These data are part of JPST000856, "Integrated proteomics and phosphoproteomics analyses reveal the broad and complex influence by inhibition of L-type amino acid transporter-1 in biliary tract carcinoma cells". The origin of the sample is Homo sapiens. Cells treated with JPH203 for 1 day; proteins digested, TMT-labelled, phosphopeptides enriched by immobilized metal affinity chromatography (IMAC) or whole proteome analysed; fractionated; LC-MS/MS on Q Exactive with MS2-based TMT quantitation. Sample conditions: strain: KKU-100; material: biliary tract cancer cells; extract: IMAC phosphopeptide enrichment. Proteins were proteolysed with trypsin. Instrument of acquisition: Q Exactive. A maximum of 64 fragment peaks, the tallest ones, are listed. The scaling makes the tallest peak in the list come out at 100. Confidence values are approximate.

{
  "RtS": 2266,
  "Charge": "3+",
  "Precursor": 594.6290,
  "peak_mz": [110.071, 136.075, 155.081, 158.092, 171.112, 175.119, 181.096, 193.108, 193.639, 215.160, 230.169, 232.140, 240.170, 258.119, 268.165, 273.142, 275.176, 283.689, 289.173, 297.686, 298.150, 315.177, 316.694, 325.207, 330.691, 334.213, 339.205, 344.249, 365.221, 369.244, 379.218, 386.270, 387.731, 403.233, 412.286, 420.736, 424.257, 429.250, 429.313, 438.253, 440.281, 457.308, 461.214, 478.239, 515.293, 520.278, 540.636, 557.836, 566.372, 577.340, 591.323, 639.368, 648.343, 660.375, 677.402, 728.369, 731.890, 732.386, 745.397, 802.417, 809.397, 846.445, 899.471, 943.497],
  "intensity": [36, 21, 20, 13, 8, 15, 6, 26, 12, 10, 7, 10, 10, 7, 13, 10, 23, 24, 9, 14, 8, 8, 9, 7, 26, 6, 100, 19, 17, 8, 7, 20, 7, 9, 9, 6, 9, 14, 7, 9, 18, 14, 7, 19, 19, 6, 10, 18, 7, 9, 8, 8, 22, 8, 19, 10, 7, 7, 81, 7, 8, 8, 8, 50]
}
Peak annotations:
  175.12 y1
  232.14 y2
  809.40 y7
  386.27 b1
  193.64 b1++
  457.31 b2
  297.69 b3++
  158.09 y1-NH3
  315.18 y3-CH4SO
  591.32 y5-CH4SO
  648.34 y6-CH4SO
  745.40 y7-CH4SO
  846.45 y8-CH4SO
  943.50 y9-CH4SO
  440.28 b2-NH3
  577.34 b3-NH3
  289.17 b3-NH3++
  677.40 b4-H3PO4
  339.21 b4-H3PO4++
  387.73 b5-H3PO4++
  438.25 b6-H3PO4++
  478.24 b6-H2O++
  515.29 b8-H3PO4++
  429.31 a2
  566.37 a3
  268.17 internal PGI
  110.07 imm. H
  136.08 imm. Y
  230.17 cleaved tag
Shortlist: {"[TMT6plex]-RAHT[Phospho]PTPGIYM[Oxidation]GR": 0.99}
Modified residues: a TMT 6/10/11-plex tag on the N-terminus, phosphorylation on T4 and oxidation on M11; Molecular formula: C71[13C]4H122N22[15N]O23PS; Precursor mass error: +0.3 ppm; Explained intensity: 60%; Bonds covered: 6 of 12; Species: Homo sapiens; Observed mass: 1780.865 Da; Residues whose order the peaks leave open: T4-T6, P7-M11